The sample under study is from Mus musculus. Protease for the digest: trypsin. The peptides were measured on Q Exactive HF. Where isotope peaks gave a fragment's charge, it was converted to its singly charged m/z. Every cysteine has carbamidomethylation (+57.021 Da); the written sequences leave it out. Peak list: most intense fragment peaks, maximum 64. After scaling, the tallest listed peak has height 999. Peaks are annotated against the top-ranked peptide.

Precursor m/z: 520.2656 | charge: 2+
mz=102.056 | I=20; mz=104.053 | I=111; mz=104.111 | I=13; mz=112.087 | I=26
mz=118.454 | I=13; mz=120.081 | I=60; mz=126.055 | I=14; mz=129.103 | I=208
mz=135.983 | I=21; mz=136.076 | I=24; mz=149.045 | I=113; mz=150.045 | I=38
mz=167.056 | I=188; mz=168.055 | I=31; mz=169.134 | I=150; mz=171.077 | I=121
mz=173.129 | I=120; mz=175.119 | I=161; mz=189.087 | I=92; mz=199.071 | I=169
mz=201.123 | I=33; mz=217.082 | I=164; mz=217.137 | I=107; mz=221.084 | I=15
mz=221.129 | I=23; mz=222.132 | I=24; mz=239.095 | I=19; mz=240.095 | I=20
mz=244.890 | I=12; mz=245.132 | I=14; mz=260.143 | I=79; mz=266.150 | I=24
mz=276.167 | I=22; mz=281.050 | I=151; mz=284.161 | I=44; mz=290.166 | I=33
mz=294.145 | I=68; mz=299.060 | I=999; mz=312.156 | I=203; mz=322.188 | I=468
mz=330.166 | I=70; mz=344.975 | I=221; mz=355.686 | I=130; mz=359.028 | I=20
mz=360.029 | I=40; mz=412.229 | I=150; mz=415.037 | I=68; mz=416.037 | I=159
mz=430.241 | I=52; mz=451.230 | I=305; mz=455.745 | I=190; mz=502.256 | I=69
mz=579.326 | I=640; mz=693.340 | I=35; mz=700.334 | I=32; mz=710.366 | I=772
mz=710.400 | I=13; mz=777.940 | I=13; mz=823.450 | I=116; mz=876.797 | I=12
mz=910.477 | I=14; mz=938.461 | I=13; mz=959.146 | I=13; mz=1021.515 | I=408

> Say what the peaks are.
a1 102.056; imm(M) 104.053; imm(R-NH3) 112.087; imm(F) 120.081; SI-CO internal 173.129; y1 175.119; a2 189.087; b2-H2O 199.071; SI internal 201.123; b2 217.082; IM-CO internal 217.137; IM internal 245.132; MK internal 260.143; y4(2+) 290.166; b3-H2O 312.156; y2 322.188; b3 330.166; y5(2+) 355.686; y6(2+) 412.229; y3 451.230; y7(2+) 455.745; y4 579.326; y5-NH3 693.340; b6-H2O 700.334; y5 710.366; y6 823.450; y7 910.477

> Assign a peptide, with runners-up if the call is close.
ESIMKEFR 99%

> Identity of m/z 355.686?
Ion: y5(2+). m/z: 355.686. Corresponds to the last 5 residues (MKEFR), charge 2+.

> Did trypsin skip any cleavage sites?
Cleavage did not occur after K5; the total is 1.